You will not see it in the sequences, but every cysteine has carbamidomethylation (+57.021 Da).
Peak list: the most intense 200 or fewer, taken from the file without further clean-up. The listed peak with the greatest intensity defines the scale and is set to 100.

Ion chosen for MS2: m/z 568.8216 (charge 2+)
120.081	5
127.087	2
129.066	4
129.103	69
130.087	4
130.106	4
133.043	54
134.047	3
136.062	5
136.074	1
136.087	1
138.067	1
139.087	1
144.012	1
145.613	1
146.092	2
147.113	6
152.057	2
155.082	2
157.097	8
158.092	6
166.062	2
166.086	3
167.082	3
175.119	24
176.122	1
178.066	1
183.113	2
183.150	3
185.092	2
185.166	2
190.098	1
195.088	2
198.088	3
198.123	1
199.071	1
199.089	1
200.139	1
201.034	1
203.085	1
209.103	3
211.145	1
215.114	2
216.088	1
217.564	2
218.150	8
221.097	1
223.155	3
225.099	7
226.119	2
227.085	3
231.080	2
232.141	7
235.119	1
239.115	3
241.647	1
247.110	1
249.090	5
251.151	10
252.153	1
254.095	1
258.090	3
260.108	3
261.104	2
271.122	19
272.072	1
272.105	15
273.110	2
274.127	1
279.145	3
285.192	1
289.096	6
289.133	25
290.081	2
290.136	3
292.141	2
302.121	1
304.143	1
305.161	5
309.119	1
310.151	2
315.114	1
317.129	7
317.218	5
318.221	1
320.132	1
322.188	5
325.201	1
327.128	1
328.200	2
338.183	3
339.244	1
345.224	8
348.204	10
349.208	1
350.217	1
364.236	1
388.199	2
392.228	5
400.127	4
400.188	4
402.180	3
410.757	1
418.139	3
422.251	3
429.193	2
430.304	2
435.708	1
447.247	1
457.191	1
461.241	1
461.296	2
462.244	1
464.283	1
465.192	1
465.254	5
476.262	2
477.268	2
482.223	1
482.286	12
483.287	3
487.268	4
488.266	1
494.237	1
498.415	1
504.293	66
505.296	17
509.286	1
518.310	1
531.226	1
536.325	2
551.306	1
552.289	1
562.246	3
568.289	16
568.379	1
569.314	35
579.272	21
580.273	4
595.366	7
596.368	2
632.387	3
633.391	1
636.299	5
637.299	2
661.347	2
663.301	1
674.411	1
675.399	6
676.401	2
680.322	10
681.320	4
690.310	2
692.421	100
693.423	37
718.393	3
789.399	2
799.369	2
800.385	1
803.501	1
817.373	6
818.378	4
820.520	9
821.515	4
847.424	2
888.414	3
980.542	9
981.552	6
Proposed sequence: GVCKPIHLGR
Reliability: 0.99
Chemical formula: C49H85N17O12S; From protein: Thioesterase (PMI1418, B4EX53); Protein positions: 100-109; Species: Proteus mirabilis
Fragment assignments: a2 = 129.103, a2 isotope = 130.106, immonium C(cam) = 133.043, immonium C(cam) isotope = 134.047, b2-H2O = 139.087, b2 = 157.097, y1-NH3 = 158.092, y1 = 175.119, y1 isotope = 176.122, int. PI-CO = 183.150, int. PI = 211.145, y2-NH3 = 215.114, int. IH-CO = 223.155, y2 = 232.141, int. IH = 251.151, int. IH isotope = 252.153, int. VC = 260.108, a3 = 289.133, a3 isotope = 290.136, b3 = 317.129, y3-NH3 = 328.200, y3 = 345.224, int. PIH = 348.204, int. PIH isotope = 349.208, int. IHL = 364.236, b7-NH3++ = 388.199, y7++ = 410.757, y4-NH3 = 465.254, y4 = 482.286, y4 isotope = 483.287, int. PIHLG = 518.310, y5 = 595.366, y5 isotope = 596.368, y6-NH3 = 675.399, y6-NH3 isotope = 676.401, y6 = 692.421, y6 isotope = 693.423, y7-NH3 = 803.501, y7 = 820.520, y8 = 980.542, y8 isotope = 981.552
Likely co-fragmented peptide: M(+15.99)TAHTPCFR, 2+, precursor 568.75. Ions: b2 = 249.090, y2 = 322.188, y4 = 579.272, y5 = 680.322, y6 = 817.373, y7 = 888.414

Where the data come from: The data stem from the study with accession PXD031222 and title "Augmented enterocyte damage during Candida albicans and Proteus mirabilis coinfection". Organisms in this study: Candida albicans and Proteus mirabilis HI4320. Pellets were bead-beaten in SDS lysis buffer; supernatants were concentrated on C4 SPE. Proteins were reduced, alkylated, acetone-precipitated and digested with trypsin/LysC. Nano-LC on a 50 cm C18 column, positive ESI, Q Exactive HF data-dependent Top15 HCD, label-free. The sample was digested using trypsin. The spectra were recorded on Q Exactive HF.